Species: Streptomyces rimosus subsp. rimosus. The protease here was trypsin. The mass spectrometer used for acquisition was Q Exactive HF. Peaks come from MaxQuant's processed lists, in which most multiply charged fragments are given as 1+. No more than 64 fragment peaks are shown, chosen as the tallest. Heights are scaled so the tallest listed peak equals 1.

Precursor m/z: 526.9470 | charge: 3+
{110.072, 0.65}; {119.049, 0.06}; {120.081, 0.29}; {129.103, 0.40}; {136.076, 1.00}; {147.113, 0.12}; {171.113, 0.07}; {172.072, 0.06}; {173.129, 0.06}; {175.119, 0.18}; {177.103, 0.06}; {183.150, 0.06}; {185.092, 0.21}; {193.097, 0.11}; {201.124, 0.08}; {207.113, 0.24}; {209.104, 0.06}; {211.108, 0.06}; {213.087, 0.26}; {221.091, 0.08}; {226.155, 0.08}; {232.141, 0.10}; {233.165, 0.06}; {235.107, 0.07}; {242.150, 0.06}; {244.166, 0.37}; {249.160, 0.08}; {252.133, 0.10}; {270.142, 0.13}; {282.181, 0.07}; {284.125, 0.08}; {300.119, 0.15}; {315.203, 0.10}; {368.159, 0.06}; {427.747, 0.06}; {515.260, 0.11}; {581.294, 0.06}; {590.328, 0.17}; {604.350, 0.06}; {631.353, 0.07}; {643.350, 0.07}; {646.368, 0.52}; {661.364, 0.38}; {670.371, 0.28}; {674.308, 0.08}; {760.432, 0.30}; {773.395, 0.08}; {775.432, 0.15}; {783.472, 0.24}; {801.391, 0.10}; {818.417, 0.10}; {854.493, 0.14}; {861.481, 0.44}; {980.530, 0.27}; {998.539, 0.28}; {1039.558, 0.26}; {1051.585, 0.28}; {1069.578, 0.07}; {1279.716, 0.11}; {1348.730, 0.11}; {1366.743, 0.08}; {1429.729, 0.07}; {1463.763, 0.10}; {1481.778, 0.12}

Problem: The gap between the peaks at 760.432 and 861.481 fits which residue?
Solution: Spacing 101.049 -> threonine (T), residue mass 101.048.

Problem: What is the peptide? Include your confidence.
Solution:
#1 PDSPLAHTVASLQSR	99%

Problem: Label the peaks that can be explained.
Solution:
imm H 110.072
y8 861.481
y6 661.364
y7 760.432
y9 998.539
y9-H2O 980.530
b2 213.087
a2 185.092
y1 175.119
y5 590.328
b3 300.119
y14 1481.778
y13-H2O 1348.730
y12 1279.716
y14-H2O 1463.763
b8-H2O 801.391
y13 1366.743
y10 1069.578
y6-H2O 643.350
y12-H2O^2+ 631.353
int PLA 282.181
b6 581.294

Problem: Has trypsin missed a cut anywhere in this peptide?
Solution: Zero missed sites.

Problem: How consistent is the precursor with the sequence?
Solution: The m/z calculates to 526.9460, so the error is +1.9 ppm.